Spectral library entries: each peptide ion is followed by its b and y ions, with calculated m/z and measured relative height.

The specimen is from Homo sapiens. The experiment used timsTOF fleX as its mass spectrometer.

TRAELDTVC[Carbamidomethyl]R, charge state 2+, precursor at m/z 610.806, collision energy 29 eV
```text
458.2358;76% (b4)
535.2657;71% (y4)
571.3198;64% (b5)
686.3468;100% (b6)
763.3767;15% (y6)
892.4193;54% (y7)
963.4564;86% (y8)
1046.4935;54% (b9)
```

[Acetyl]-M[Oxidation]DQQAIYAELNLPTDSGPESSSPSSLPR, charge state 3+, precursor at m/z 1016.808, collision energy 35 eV
```text
272.1717;33% (y2)
559.3198;39% (y5)
561.1973;62% (b4)
572.2856;47% (y11++)
600.7964;6% (y12++)
632.2344;42% (b5)
644.3124;42% (y13++)
656.3726;78% (y6)
701.8259;37% (y14++)
743.4046;23% (y7)
745.3185;30% (b6)
800.8761;62% (y16++)
830.4366;8% (y8)
908.3818;40% (b7)
914.4396;55% (y18++)
917.4687;14% (y9)
979.4189;16% (b8)
1035.5029;26% (y20++)
1071.0215;32% (y21++)
1108.4615;50% (b9)
1143.5641;34% (y11)
1152.5531;19% (y22++)
1200.5854;6% (y12)
1209.0952;50% (y23++)
1221.5457;100% (b10)
1244.6138;34% (y24++)
1287.6176;43% (y13)
1308.6431;9% (y25++)
1335.5885;6% (b11)
1430.1858;36% (y27++)
1448.6726;40% (b12)
1600.7449;30% (y16)
```

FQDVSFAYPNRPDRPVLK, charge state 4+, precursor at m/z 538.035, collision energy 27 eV
```text
276.1343;26% (b2)
391.1612;28% (b3)
490.2296;11% (b4)
490.8036;21% (y8++)
577.2617;21% (b5)
596.3515;100% (y10++)
612.4191;7% (y5)
677.8831;56% (y11++)
713.4017;55% (y12++)
724.3301;13% (b6)
786.9359;27% (y13++)
795.3672;13% (b7)
824.4988;14% (y7)
830.4519;31% (y14++)
879.9861;10% (y15++)
980.6000;14% (y8)
```

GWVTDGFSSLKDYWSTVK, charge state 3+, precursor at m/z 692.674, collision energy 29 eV
```text
244.1080;35% (b2)
343.1765;35% (b3)
444.2242;18% (b4)
559.2511;36% (b5)
616.2726;21% (b6)
620.3402;24% (y5)
759.3854;28% (y13++)
763.3409;45% (b7)
816.8989;62% (y14++)
867.4227;100% (y15++)
916.9569;92% (y16++)
1139.6095;5% (y9)
1313.6736;25% (y11)
```

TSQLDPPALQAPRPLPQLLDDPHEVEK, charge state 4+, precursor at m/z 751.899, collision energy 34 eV
```text
317.1456;74% (b3)
369.6927;65% (y6++)
504.2664;37% (y4)
541.2617;82% (y9++)
545.2566;46% (b5)
597.8037;100% (y10++)
641.3253;56% (y5)
710.3594;89% (y12++)
736.8964;83% (b14++)
738.3781;75% (y6)
739.3621;10% (b7)
810.3992;54% (b8)
815.4278;81% (y14++)
853.4050;83% (y7)
923.4833;38% (b9)
942.0047;70% (y16++)
968.4319;69% (y8)
977.5233;63% (y17++)
1041.5526;77% (y18++)
1081.5160;54% (y9)
1133.6132;62% (y20++)
1134.1051;63% (b21++)
1182.1395;91% (y21++)
1182.6316;54% (b22++)
1322.6587;11% (y11)
1344.7214;74% (y24++)
```

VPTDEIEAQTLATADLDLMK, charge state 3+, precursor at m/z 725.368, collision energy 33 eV
```text
391.2374;74% (y3)
413.2031;59% (b4)
506.2643;33% (y4)
542.2457;35% (b5)
596.3181;26% (y11++)
619.3484;51% (y5)
655.3297;8% (b6)
734.3753;22% (y6)
784.3723;100% (b7)
805.4124;44% (y7)
855.4094;41% (b8)
906.4601;49% (y8)
977.4972;51% (y9)
983.4680;51% (b9)
1084.5157;22% (b10)
1090.5813;8% (y10)
1268.6368;49% (b12)
```

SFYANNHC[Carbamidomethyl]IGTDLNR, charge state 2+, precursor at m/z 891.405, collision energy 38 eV
```text
469.2082;31% (b4)
675.3420;63% (y6)
788.4261;100% (y7)
834.3529;75% (b7)
948.4567;16% (y8)
1085.5156;51% (y9)
1199.5586;23% (y10)
1380.5637;33% (b12)
```

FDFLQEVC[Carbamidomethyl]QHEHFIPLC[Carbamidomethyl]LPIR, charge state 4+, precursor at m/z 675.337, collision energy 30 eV
```text
249.6736;64% (y4++)
385.2558;70% (y3)
410.1711;38% (b3)
434.7573;100% (y7++)
498.3398;73% (y4)
523.2551;40% (b4)
651.3137;13% (b5)
652.7900;65% (b10++)
658.3705;45% (y5)
771.4545;42% (y6)
780.3563;18% (b6)
785.8408;43% (b12++)
859.3750;47% (b13++)
868.5073;83% (y7)
879.4247;33% (b7)
915.9171;33% (b14++)
981.5914;32% (y8)
1020.9855;76% (b16++)
1024.5139;32% (y16++)
1039.4553;13% (b8)
1088.5432;33% (y17++)
1101.0007;32% (b17++)
```

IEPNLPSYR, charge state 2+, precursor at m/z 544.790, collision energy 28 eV
```text
243.1339;13% (b2)
425.2143;25% (y3)
454.2296;13% (b4)
522.2671;93% (y4)
567.3137;11% (b5)
635.3511;25% (y5)
749.3940;19% (y6)
751.3985;8% (b7)
846.4468;100% (y7)
975.4894;11% (y8)
```

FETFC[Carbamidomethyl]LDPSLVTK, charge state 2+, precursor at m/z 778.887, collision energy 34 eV
```text
277.1183;34% (b2)
347.2289;38% (y3)
378.1660;43% (b3)
460.3130;20% (y4)
525.2344;36% (b4)
644.3978;83% (y6)
685.2650;38% (b5)
759.4247;35% (y7)
798.3491;29% (b6)
872.5088;80% (y8)
913.3760;42% (b7)
1032.5394;100% (y9)
1179.6078;33% (y10)
1280.6555;32% (y11)
1309.6133;23% (b11)
1409.6981;39% (y12)
1410.6610;23% (b12)
```

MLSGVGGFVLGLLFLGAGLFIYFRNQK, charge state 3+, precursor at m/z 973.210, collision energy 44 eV
```text
389.1853;90% (b4)
488.2537;100% (b5)
545.2752;20% (b6)
749.3651;75% (b8)
848.4335;49% (b9)
855.4471;69% (y6)
950.5458;95% (y16++)
979.0565;81% (y17++)
1035.5986;63% (y18++)
1085.1328;62% (y19++)
1131.6230;31% (b12)
1158.6670;56% (y20++)
1187.1777;36% (y21++)
1215.6885;84% (y22++)
1265.2227;74% (y23++)
1337.2494;89% (y25++)
```

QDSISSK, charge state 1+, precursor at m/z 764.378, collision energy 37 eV
```text
321.1768;61% (y3)
434.2609;100% (y4)
444.2089;57% (b4)
521.2930;42% (y5)
531.2409;27% (b5)
636.3199;29% (y6)
```

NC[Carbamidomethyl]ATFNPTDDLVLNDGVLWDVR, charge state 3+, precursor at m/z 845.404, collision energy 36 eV
```text
274.1874;100% (y2)
275.0808;68% (b2)
389.2143;62% (y3)
575.2936;78% (y4)
688.3777;71% (y5)
708.2770;51% (b6)
844.4676;27% (y7)
1073.5375;54% (y9)
1136.4313;72% (b10)
1249.5154;74% (b11)
1285.6899;76% (y11)
```